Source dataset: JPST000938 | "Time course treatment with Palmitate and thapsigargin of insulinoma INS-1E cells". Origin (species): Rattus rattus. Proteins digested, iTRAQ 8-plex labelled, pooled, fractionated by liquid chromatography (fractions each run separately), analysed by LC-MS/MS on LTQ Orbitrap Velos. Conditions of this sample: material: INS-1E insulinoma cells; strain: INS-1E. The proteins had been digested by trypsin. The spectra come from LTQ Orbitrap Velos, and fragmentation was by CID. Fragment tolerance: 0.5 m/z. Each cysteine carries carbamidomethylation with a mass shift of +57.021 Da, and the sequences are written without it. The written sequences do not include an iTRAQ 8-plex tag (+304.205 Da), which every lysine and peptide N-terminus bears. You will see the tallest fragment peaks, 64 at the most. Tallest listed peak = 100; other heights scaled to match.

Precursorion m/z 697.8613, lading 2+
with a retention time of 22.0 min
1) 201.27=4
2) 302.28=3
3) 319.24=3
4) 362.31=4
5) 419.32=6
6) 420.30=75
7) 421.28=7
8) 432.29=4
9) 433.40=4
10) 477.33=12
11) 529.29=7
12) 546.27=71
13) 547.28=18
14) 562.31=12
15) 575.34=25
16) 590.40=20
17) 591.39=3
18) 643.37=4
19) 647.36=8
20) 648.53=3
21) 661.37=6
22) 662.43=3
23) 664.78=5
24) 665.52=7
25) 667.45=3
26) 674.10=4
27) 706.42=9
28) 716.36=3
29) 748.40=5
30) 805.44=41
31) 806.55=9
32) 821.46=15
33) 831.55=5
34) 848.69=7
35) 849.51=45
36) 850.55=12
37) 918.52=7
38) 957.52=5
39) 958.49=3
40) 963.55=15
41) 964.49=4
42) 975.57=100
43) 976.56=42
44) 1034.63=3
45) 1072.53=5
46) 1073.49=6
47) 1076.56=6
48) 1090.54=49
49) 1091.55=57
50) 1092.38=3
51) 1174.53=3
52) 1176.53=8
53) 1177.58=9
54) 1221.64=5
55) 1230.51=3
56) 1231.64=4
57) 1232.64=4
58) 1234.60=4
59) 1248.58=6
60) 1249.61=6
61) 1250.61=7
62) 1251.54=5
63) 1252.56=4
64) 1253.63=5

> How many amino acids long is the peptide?
Number of residues: 11.

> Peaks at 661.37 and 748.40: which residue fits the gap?
Observed 87.03, residue mass 87.03, matched to serine (S).

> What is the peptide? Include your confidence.
DGLGSDNIGSR - 99%

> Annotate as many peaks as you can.
302.28 → y3-NH3
319.24 → y3
420.30 → b1
421.28 → b1 iso1
432.29 → y4
477.33 → b2
529.29 → y5-NH3
546.27 → y5
547.28 → y5 iso1
562.31 → a3
590.40 → b3
591.39 → b3 iso1
643.37 → y6-H2O
647.36 → b4
648.53 → b4 iso1
661.37 → y6
662.43 → y6 iso1
706.42 → a5
716.36 → b5-H2O
748.40 → y7
805.44 → y8
806.55 → y8 iso1
821.46 → a6
831.55 → b6-H2O
849.51 → b6
850.55 → b6 iso1
918.52 → y9
957.52 → y10-H2O
963.55 → b7
964.49 → b7 iso1
975.57 → y10
976.56 → y10 iso1
1076.56 → b8

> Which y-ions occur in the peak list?
y3, y4, y5, y6, y7, y8, y9 and y10.

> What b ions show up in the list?
b1, b2, b3, b4, b6, b7 and b8.

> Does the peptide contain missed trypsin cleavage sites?
None.

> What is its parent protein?
RNA-binding protein 10 (Rbm10, P70501, Rattus norvegicus), residues 776 to 786.